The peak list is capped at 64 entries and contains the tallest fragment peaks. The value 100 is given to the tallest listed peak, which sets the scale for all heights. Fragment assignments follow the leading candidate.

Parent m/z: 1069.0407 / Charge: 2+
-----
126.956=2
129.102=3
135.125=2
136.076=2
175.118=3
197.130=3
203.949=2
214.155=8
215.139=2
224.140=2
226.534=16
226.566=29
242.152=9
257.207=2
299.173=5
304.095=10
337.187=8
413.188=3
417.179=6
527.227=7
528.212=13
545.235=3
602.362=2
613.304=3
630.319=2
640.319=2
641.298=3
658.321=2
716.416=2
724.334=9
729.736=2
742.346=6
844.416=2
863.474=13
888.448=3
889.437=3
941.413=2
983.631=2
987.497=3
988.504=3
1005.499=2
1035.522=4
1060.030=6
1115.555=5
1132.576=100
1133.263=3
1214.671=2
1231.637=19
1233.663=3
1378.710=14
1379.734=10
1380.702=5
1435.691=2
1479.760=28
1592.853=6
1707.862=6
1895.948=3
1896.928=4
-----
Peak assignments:
ion	m/z
y1	175.118
y5	602.362
y6	716.416
y7	863.474
y9	1035.522
y10	1132.576
y11	1231.637
y12	1378.710
y13	1479.760
y14	1592.853
y15	1707.862
y17	1895.948
b2	242.152
b3	299.173
b5	545.235
b6	658.321
b9	1005.499
y10-NH3	1115.555
b2-H2O	224.140
b4-NH3	413.188
b5-H2O	527.227
b5-NH3	528.212
b6-H2O	640.319
b6-NH3	641.298
b7-NH3	742.346
b9-H2O	987.497
a2	214.155
prec-H2O²⁺	1060.030
int(VP)	197.130
int(IT)	215.139
int(GMD)	304.095
int(LGMD)	417.179
b9-H2O 13C	988.504
Proposed sequence: QLGMDITFVPGDFNTLVNR
Conf.: 99%
Mass error: -0.2 ppm
Explained intensity: 71%
Backbone bonds with an ion: 13 of 18
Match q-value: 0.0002
Protein match: Peptide/nickel transport system substrate-binding protein (SAMN02745226_00411, A0A1M7S0N2)
Residues whose order the peaks leave open: Q1-L2, G11-D12, T15-N18

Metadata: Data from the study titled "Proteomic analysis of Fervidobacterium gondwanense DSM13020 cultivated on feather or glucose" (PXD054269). The sample derives from Fervidobacterium gondwanense DSM 13020. The sample: strain: DSM 13020; genome: CP126501. The digesting enzyme was trypsin. Spectra from Orbitrap Exploris 480.